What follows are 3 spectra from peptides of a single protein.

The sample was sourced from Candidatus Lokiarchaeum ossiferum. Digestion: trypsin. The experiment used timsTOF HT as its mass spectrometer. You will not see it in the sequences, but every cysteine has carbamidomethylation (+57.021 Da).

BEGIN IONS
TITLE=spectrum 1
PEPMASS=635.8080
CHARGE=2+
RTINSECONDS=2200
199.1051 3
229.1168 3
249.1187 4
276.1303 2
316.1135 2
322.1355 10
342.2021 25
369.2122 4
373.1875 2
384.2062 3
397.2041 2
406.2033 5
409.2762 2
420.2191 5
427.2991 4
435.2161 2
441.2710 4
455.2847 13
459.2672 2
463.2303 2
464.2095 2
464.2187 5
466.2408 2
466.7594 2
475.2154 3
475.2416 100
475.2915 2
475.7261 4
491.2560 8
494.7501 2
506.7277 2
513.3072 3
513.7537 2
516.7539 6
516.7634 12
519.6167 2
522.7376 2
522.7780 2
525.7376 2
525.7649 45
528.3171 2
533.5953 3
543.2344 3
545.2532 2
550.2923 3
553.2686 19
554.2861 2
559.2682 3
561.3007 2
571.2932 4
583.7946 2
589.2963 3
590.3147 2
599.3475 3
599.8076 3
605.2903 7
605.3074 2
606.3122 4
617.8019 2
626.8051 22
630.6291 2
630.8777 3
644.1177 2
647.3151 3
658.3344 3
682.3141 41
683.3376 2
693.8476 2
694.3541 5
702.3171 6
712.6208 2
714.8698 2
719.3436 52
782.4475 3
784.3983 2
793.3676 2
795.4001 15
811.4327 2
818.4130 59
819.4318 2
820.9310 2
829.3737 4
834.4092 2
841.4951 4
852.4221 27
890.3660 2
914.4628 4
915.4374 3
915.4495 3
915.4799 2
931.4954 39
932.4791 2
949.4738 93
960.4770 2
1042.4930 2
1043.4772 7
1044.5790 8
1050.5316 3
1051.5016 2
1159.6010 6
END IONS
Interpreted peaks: {"406.2033": "y4", "553.2686": "y5", "682.3141": "y6", "795.4001": "y7", "852.4221": "y8", "949.4738": "y9", "475.2416": "y9++", "1050.5316": "y10", "525.7649": "y10++", "322.1355": "b3", "589.2963": "b6", "834.4092": "y8-H2O", "466.2408": "y9-H2O++", "516.7634": "y10-H2O++", "571.2932": "b6-H2O", "561.3007": "a6", "626.8051": "parent-H2O++", "369.2122": "internal TPGI"}
Leading candidate: GYTPGIEFSSGR
How sure: 0.99
Alternatives: none

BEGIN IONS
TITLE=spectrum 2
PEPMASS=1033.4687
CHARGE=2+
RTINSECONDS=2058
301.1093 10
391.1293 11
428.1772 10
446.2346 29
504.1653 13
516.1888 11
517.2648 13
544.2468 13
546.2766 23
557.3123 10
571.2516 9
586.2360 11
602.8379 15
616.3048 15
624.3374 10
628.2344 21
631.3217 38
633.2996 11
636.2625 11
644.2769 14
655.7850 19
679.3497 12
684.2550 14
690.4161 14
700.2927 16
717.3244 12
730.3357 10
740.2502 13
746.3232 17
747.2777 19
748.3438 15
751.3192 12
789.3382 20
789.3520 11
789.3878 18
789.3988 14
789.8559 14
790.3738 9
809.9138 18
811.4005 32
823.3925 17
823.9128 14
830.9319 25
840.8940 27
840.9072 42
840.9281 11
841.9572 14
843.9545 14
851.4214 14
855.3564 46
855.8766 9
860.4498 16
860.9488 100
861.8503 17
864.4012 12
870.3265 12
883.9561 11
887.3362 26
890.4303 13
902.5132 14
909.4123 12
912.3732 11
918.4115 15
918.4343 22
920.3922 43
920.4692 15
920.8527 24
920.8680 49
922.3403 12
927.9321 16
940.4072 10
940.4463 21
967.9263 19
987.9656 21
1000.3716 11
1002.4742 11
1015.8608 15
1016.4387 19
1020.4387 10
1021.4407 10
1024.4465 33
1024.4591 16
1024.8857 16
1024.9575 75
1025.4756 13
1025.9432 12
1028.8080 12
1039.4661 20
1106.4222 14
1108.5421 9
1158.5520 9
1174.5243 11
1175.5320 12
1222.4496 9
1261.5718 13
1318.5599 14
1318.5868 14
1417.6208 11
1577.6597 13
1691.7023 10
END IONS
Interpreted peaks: {"446.2346": "y4", "517.2648": "y5", "631.3217": "y6", "789.3878": "y8", "918.4343": "y9", "1174.5243": "y11", "1261.5718": "y12", "1318.5868": "y13", "717.3244": "y14++", "1577.6597": "y16", "789.3382": "y16++", "920.3922": "y18++", "546.2766": "b5", "633.2996": "b6", "748.3438": "b7", "1020.4387": "b10", "1691.7023": "y17-NH3", "967.9263": "y19-H2O++", "730.3357": "b7-H2O", "1417.6208": "b14-H2O", "1024.4591": "parent-H2O++", "1024.9575": "parent-NH3++", "391.1293": "internal MGSD", "1021.4407": "b10 13C", "1175.5320": "y11 13C"}
Leading candidate: ILMMGSDGSQQEGTNAEAAR
How sure: 0.99
Alternatives: none

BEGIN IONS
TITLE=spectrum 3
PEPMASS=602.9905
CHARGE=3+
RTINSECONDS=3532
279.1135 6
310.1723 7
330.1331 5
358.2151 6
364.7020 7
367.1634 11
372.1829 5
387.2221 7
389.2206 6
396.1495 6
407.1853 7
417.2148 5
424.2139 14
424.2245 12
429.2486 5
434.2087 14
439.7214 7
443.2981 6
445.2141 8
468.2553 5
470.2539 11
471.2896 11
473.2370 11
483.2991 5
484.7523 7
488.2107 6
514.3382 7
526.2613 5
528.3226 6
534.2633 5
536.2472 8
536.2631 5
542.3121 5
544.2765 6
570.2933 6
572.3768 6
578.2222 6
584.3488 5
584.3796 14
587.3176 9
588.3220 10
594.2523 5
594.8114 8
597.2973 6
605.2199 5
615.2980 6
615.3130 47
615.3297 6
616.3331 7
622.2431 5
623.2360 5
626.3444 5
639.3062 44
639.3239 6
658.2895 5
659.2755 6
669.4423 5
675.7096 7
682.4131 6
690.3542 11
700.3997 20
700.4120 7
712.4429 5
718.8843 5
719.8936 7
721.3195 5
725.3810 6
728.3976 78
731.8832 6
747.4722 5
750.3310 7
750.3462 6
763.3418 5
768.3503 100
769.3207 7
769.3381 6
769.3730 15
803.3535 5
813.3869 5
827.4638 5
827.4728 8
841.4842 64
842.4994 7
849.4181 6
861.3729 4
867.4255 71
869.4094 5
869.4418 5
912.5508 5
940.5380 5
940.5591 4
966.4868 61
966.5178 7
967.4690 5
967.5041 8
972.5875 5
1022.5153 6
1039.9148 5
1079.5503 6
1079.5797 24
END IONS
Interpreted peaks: {"310.1723": "y2", "424.2139": "y3", "639.3062": "y5", "768.3503": "y6", "867.4255": "y7", "434.2087": "y7++", "966.4868": "y8", "1079.5797": "y9", "718.8843": "y12++", "615.3130": "b6", "728.3976": "b7", "841.4842": "b8", "940.5591": "b9", "407.1853": "y3-NH3", "534.2633": "y4-H2O", "750.3462": "y6-H2O", "849.4181": "y7-H2O", "588.3220": "y10-NH3++", "597.2973": "b6-H2O", "587.3176": "a6", "700.3997": "a7", "912.5508": "a9", "429.2486": "internal APFI"}
Leading candidate: IGEAPFILVVESQNYK
How sure: 0.99
Alternatives: none

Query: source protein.
1-deoxy-D-xylulose-5-phosphate synthase (NEF87_004248, A0ABY6HWR4).

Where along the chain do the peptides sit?
GYTPGIEFSSGR (131-142), ILMMGSDGSQQEGTNAEAAR (162-181), IGEAPFILVVESQNYK (567-582).

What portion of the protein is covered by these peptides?
Of 655 residues, they cover 48 (7%).